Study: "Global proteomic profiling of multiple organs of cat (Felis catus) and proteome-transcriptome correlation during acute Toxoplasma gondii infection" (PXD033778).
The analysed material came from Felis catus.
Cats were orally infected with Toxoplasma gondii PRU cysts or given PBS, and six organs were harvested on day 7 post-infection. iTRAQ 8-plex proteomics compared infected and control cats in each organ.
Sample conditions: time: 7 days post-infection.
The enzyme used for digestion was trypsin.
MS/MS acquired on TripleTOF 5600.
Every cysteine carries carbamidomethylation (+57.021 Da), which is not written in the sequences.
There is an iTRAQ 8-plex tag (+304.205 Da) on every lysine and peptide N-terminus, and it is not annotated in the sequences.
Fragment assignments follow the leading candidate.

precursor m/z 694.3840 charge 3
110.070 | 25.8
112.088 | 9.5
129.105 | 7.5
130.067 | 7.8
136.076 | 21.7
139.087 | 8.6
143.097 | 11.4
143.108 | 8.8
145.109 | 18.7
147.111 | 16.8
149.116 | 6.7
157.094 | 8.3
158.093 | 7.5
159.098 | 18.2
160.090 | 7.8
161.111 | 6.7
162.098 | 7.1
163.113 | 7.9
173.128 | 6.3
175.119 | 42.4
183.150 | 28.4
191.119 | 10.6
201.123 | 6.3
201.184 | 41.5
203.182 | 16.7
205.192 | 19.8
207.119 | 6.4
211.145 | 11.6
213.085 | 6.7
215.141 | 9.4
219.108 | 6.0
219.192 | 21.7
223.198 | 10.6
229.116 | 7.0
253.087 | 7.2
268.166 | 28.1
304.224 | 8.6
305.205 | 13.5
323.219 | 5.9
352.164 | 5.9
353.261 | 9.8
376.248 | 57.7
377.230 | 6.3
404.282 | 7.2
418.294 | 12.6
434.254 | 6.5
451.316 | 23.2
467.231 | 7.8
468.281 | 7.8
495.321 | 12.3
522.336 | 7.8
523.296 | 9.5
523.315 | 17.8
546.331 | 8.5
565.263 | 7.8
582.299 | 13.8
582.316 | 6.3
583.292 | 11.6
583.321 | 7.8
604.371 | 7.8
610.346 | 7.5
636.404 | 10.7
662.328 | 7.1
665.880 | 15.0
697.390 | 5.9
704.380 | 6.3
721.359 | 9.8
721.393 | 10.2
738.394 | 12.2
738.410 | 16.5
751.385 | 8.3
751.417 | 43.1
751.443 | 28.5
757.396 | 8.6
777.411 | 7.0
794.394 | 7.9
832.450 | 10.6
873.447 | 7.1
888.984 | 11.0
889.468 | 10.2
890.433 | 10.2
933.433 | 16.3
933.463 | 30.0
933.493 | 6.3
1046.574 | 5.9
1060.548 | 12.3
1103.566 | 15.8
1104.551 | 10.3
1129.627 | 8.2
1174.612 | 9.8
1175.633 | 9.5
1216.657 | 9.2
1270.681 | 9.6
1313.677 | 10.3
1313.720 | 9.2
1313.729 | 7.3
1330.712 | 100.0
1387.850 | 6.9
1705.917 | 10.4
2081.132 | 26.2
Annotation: y1+ 175.119; y4+ 582.299; y5+ 738.410; y11+ 1330.712; y11++ 665.880; y14+ 1705.917; b1+ 376.248; b2+ 523.315; b3+ 636.404; b4+ 751.417; y1-NH3+ 158.093; y7-NH3+ 933.463; y7-NH3++ 467.231; y9-NH3+ 1103.566; y10-NH3+ 1216.657; y11-NH3+ 1313.720; a2+ 495.321; precursor+ 2081.132; internal-PLG 268.166; R-NH3 immonium 112.088; Y immonium 136.076
Call: AFIDPLGLPDRPFYR
How sure: 99%
Not ruled out: none
Monoisotopic mass: 2080.1413 Da | Mass error: -5.3 ppm | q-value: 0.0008 | Protein: Folate hydrolase 1 (FOLH1, A0ABI7Y0K5) | Position in protein: 675-689 | Organism: Felis catus | Stretches of unproven order: P5-D10, P12-Y14